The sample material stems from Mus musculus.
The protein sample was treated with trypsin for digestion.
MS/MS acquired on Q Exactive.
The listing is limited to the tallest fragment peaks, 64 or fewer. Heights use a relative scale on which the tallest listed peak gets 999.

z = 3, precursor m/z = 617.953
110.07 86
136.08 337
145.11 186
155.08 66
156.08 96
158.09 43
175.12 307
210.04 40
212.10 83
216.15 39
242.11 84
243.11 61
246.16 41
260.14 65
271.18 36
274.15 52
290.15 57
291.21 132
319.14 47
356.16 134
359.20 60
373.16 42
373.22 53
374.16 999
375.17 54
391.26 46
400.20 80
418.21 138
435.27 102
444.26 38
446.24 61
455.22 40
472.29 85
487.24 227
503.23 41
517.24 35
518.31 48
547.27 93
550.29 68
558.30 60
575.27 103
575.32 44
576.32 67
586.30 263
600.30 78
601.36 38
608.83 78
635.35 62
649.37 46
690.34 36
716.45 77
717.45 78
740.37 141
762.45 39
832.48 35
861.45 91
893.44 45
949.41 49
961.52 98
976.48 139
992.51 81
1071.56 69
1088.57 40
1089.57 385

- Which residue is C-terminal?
  Histidine (H).

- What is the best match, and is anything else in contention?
  [+144.1021]-EGSPAPGYPNYQQYH - very high

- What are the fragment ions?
  Imm-H 110.07
Imm-Y 136.08
tag ion 145.11
y1 156.08
internal-GSP 242.11
a1 246.16
b1 274.15
y2 319.14
internal-YPN 375.17
b3-H2O 400.20
b3 418.21
internal-PNYQ 503.23
a5 558.30
b5 586.30
b7 740.37
y7 949.41

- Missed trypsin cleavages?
  Missed sites: 0.

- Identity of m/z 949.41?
  m/z 949.41 is labelled y7, which refers to the last 7 residues (PNYQQYH), charge 1+.

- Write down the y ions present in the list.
  y1, y2 and y7.